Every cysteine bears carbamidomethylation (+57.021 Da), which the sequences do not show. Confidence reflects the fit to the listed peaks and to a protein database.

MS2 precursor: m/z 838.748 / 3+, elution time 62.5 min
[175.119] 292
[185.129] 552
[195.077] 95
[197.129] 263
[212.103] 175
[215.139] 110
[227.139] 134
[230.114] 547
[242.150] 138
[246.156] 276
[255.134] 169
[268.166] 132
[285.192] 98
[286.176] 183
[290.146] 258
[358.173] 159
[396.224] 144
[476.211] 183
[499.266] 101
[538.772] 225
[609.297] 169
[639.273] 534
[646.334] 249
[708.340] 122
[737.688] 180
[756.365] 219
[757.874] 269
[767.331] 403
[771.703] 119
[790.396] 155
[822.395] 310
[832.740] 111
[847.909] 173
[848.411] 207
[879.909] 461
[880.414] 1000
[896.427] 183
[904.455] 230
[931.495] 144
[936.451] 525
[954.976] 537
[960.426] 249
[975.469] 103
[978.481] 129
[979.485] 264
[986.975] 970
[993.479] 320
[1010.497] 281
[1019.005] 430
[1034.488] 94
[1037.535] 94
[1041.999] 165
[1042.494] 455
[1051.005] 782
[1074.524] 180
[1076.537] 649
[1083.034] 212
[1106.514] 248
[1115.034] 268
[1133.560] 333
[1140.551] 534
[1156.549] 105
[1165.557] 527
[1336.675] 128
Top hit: ALTQQTLDEVRDALGM(+15.99)FSFEAR (prob. 99%)
PTMs: oxidation on M16; Formula: C108H172N30O37S; Explained intensity: 63%; Source protein: Tryptophan--tRNA ligase (trpS, Q0KEA6); Residues: 322-343; Taxon: Cupriavidus necator; Neutral mass: 2513.222 Da; Residues the ladder does not order: A1-L2, R11-L14, G15-M16, S18-E20
Ion assignments: 175.12 [y1], 185.13 [b2], 197.13 [int LT-H2O], 212.10 [int TQ-H2O], 215.14 [int LT], 230.11 [int TQ], 242.15 [int ALG], 246.16 [y2], 268.17 [b3-H2O], 286.18 [b3], 358.17 [y3-NH3], 396.22 [b4-H2O], 609.30 [y5], 708.34 [y12^2], 756.37 [y6], 757.87 [y13^2], 790.40 [y14-CH4SO^2], 822.40 [y14^2], 832.74 [precursor-H2O^3], 847.91 [y15-CH4SO^2], 848.41 [y15-CH4SO^2 M+1], 879.91 [y15^2], 896.43 [y8-CH4SO], 904.46 [y16-CH4SO^2], 936.45 [y16^2], 954.98 [y17-CH4SO^2], 960.43 [y8], 986.98 [y17^2], 1019.01 [y18-CH4SO^2], 1042.00 [y18-H2O^2], 1042.49 [y18-NH3^2], 1051.01 [y18^2], 1083.03 [y19-CH4SO^2], 1106.51 [y19-NH3^2], 1115.03 [y19^2], 1133.56 [y20-CH4SO^2], 1156.55 [y20-H2O^2], 1165.56 [y20^2]

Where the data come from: The sample under study is from Cupriavidus necator H16. enzyme=trypsin. MS/MS on Q Exactive HF, fragmentation by HCD.